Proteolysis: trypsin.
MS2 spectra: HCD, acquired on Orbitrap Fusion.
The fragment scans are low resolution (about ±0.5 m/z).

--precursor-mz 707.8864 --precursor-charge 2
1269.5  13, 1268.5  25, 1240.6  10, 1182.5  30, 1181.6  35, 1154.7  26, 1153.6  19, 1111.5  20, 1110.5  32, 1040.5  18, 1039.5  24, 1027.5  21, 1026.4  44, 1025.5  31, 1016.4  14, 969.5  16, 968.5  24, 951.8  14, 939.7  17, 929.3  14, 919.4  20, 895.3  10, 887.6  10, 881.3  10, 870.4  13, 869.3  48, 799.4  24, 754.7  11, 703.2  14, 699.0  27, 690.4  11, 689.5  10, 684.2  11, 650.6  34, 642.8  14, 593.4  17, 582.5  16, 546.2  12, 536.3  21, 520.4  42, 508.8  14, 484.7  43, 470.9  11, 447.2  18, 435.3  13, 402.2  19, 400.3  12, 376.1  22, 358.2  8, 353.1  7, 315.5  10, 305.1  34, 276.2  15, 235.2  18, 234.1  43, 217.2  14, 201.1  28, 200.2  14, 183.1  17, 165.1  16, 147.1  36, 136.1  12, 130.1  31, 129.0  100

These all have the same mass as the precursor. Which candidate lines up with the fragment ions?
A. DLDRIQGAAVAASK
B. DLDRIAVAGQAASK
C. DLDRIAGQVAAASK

C, that is, DLDRIAGQVAAASK.

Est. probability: 99%
Peaks accounted for:
m/z 129.0: y1-H2O
m/z 147.1: y1
m/z 201.1: a2
m/z 234.1: y2
m/z 305.1: y3
m/z 358.2: y4-H2O
m/z 376.1: y4
m/z 435.3: b8²⁺
m/z 447.2: y5
m/z 484.7: b9²⁺
m/z 520.4: b10²⁺
m/z 536.3: y11²⁺
m/z 546.2: y6
m/z 650.6: y13²⁺
m/z 684.2: b6
m/z 699.0: precursor-H2O²⁺
m/z 869.3: b8
m/z 870.4: b8 13C
m/z 968.5: b9
m/z 969.5: b9 13C
m/z 1039.5: b10
m/z 1040.5: b10 13C
m/z 1110.5: b11
m/z 1111.5: b11 13C
m/z 1181.6: b12
m/z 1182.5: b12 13C
m/z 1240.6: a13
m/z 1268.5: b13
m/z 1269.5: b13 13C